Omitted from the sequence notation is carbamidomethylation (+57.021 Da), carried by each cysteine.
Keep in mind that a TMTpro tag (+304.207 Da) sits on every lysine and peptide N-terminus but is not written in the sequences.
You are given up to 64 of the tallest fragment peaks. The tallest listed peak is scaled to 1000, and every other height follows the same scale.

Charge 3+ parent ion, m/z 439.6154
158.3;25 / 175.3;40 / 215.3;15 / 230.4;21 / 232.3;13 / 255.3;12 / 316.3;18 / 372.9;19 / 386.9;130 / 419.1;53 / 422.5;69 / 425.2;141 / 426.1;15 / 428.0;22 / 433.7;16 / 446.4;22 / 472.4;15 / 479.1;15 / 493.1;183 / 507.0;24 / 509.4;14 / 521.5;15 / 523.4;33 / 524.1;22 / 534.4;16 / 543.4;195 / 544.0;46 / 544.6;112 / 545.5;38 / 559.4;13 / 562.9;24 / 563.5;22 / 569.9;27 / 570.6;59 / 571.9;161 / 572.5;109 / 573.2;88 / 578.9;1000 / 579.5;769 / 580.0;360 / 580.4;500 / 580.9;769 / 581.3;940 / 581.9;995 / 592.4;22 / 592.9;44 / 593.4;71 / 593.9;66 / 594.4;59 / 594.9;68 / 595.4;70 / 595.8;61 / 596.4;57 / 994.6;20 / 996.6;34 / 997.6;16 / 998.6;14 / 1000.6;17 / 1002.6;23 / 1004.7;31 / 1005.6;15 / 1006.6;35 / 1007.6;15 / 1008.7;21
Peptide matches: {"RVTIASLPR": "55%", "something else": "45%"}
Observed mass: 1315.824 Da
What each peak is: 175.3 -> y1; 523.4 -> b7^2; 571.9 -> b8^2; 543.4 -> y5 or b2-NH3

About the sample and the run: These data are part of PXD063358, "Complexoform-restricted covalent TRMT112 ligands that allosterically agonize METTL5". Biological source: Homo sapiens. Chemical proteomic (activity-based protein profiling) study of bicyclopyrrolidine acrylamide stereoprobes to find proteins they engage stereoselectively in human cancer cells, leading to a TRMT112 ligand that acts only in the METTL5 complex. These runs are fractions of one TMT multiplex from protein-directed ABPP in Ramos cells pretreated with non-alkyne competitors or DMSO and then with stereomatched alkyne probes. Ramos cells treated with competitors (50 µM, 3 h) then alkyne probes (10 µM, 1 h); lysate click-conjugated to biotin-azide, streptavidin-enriched, on-bead trypsin digest, TMT labelled, fractionated; C18 nanoLC, Orbitrap MS3-based TMT quantification. Experimental condition: strain: Ramos; material: cells; extract: streptavidin enrichment of probe-labelled proteins (protein-directed ABPP); method: TMT multiplex, MS3, Orbitrap; multiplexed conditions: DMSO or competitors FWG-1A, FWG-1B, FWG-2A, FWG-2B (50 µM, 3 h) followed by alkyne probes FWG-3A, FWG-3B, FWG-4A, FWG-4B (10 µM, 1 h); fraction: 02. Digestion of the proteins employed trypsin. Ion dissociation was performed by CID. Fragment masses are of low resolution, good to about 0.5 m/z.